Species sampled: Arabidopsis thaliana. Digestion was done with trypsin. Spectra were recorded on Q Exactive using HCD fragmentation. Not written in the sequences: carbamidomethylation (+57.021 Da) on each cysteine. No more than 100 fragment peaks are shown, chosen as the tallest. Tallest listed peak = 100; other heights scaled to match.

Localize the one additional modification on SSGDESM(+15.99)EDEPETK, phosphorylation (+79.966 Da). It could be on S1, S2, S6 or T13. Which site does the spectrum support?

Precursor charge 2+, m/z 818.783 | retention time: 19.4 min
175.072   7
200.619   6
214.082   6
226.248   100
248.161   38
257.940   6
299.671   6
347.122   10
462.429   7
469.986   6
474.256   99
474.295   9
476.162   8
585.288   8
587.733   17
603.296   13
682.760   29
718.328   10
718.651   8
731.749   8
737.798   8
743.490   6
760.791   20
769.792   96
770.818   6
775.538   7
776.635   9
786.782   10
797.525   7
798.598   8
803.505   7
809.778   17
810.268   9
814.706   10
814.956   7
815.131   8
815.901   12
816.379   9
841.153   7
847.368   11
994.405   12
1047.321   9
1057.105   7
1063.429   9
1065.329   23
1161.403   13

The site is S6, that is, SSGDES(+79.97)M(+15.99)EDEPETK. b4 at 347.122, y12++ at 731.749 and y9 at 1161.403 can be explained by S6 but not by S2. Evidence: b4 at 347.122, y12++ at 731.749 and y9 at 1161.403. Fits S6. Does not fit S1. S6 fits y2 at 248.161, y4 at 474.256 and y5 at 603.296; the alternative, T13, fails to.

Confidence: firm, 99%
Peak identities: 175.072 = b2 | 214.082 = b3-H2O | 248.161 = y2 | 347.122 = b4 | 474.256 = y4 | 476.162 = b5 | 585.288 = y5-H2O | 603.296 = y5 | 682.760 = y12-H3PO4++ | 718.328 = y6 | 731.749 = y12++ | 769.792 = parent-H3PO4++ | 786.782 = parent-CH4SO++ | 809.778 = parent-H2O++ | 810.268 = parent-NH3++ | 847.368 = y7 | 994.405 = y8 | 1063.429 = y9-H3PO4 | 1065.329 = b10-H3PO4 | 1161.403 = y9